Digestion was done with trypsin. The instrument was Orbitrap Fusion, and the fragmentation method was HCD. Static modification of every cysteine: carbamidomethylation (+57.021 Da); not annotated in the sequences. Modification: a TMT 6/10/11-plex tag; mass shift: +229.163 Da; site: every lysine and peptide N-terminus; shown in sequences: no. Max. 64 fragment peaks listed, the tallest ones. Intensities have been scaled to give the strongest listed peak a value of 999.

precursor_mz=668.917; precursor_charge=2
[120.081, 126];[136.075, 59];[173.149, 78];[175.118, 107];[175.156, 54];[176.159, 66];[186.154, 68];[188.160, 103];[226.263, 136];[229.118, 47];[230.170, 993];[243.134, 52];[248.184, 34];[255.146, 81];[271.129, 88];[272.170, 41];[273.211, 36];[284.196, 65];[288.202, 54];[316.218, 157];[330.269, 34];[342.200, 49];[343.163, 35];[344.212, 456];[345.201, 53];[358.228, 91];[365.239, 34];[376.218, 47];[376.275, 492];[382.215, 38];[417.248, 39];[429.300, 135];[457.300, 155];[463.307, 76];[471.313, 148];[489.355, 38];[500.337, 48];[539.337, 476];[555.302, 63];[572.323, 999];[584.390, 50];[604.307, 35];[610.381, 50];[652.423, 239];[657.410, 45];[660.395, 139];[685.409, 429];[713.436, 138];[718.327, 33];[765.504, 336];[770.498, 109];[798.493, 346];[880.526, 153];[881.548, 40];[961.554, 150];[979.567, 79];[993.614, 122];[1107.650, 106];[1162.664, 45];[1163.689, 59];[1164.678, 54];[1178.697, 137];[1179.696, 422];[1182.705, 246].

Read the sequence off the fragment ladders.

The precursor has m/z 668.917 and charge 2+, which gives a neutral mass of 1335.819 Da.

y fragments, read from the C-terminus, starting with one water and one proton (19.018):
y1 376.275: +357.257 = K(+229.16)
y2 539.337: +163.062 = Y
y3 652.423: +113.086 = L/I
y4 765.504: +113.081 = L/I
y5 880.526: +115.022 = D
y6 993.614: +113.088 = L/I
Whole peptide (MH+) minus the last y ion: 343.21 = N with the terminal +229.16

b series, read from the N-terminus, starting from a proton (1.007):
b1 344.212: +343.205 = N with the terminal +229.16
b2 457.300: +113.088 = L/I
b3 572.323: +115.023 = D
b4 685.409: +113.086 = L/I
b5 798.493: +113.084 = L/I
b6 961.554: +163.061 = Y
What is left from the last b ion to MH+ less water: 357.26 = K(+229.16)

Result: NLDLLYK, 1335.817 Da (calculated). Caveat: nothing in these steps tells L from I.

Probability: 0.99
Peaks accounted for:
m/z 136.075: Imm-Y
m/z 229.118: int(LD)
m/z 230.170: whole tag
m/z 316.218: a1
m/z 342.200: int(LDL)
m/z 344.212: b1
m/z 376.275: y1
m/z 429.300: a2
m/z 457.300: b2
m/z 539.337: y2
m/z 555.302: b3-NH3
m/z 572.323: b3
m/z 652.423: y3
m/z 657.410: a4
m/z 660.395: precursor-NH3++
m/z 685.409: b4
m/z 765.504: y4
m/z 770.498: a5
m/z 798.493: b5
m/z 880.526: y5
m/z 961.554: b6
m/z 993.614: y6